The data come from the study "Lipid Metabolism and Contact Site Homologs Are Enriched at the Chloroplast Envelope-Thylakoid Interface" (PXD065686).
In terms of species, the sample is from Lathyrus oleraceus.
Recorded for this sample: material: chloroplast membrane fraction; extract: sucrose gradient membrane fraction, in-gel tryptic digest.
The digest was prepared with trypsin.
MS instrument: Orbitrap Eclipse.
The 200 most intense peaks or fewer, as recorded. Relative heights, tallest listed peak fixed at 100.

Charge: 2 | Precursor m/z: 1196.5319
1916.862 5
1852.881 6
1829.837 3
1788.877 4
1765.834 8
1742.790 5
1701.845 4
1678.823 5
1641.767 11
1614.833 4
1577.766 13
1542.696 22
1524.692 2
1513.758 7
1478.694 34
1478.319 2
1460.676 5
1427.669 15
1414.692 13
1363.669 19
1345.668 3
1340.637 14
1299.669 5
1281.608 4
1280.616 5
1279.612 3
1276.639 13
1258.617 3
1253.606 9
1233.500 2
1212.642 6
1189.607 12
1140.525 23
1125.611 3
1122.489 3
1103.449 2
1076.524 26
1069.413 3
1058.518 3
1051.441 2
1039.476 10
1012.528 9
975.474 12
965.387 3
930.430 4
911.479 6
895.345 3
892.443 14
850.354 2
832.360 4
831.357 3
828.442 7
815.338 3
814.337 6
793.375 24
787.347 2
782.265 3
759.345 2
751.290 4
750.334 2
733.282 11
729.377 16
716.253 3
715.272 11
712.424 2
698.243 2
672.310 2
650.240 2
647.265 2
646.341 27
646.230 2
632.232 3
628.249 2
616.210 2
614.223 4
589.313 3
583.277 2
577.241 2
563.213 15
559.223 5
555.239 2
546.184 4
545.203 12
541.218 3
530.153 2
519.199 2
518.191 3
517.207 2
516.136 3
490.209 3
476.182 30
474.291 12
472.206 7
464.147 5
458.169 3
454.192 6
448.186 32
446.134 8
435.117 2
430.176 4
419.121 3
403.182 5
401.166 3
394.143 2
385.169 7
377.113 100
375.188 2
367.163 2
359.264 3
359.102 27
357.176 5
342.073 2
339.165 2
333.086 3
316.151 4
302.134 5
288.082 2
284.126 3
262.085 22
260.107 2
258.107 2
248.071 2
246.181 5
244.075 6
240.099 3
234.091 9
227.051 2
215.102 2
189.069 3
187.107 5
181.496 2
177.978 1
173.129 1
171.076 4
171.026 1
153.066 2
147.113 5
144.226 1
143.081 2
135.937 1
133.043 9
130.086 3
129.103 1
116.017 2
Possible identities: {"C(cam)TDVSSTVDSSLTM(ox)VM(ox)GDDLVK": 0.99}
Molecular formula: C95H162N24O41S3
Calculated mass: 2391.0491 Da
Mass error: +0.0 ppm
Neutral mass: 2391.049 Da
Stretches of unproven order: C1-T2
Fragment ions: [(147.113, "y1"), (246.181, "y2"), (359.264, "y3"), (474.291, "y4"), (589.313, "y5"), (646.341, "y6"), (793.375, "y7"), (892.443, "y8"), (1039.476, "y9"), (1140.525, "y10"), (1253.606, "y11"), (1340.637, "y12"), (1427.669, "y13"), (1542.696, "y14"), (1641.767, "y15"), (1829.837, "y17"), (1916.862, "y18"), (262.085, "b2"), (377.113, "b3"), (476.182, "b4"), (563.213, "b5"), (650.240, "b6"), (751.290, "b7"), (850.354, "b8"), (965.387, "b9"), (129.103, "y1-H2O"), (130.086, "y1-NH3"), (729.377, "y7-CH4SO"), (828.442, "y8-CH4SO"), (975.474, "y9-CH4SO"), (1076.524, "y10-CH4SO"), (1189.607, "y11-CH4SO"), (1276.639, "y12-CH4SO"), (1363.669, "y13-CH4SO"), (1478.694, "y14-CH4SO"), (1524.692, "y14-H2O"), (1577.766, "y15-CH4SO"), (1678.823, "y16-CH4SO"), (1852.881, "y18-CH4SO"), (244.075, "b2-H2O"), (359.102, "b3-H2O"), (458.169, "b4-H2O"), (545.203, "b5-H2O"), (632.232, "b6-H2O"), (733.282, "b7-H2O"), (133.043, "a1"), (234.091, "a2"), (448.186, "a4"), (187.107, "int(VS)"), (215.102, "int(DV)"), (288.082, "int(GDD)"), (302.134, "int(DVS)"), (316.151, "int(TDV)"), (375.188, "int(VSST)"), (394.143, "int(M(ox)VM(ox))"), (401.166, "int(GDDL)"), (403.182, "int(TDVS)"), (435.117, "int(M(ox)GDD)")]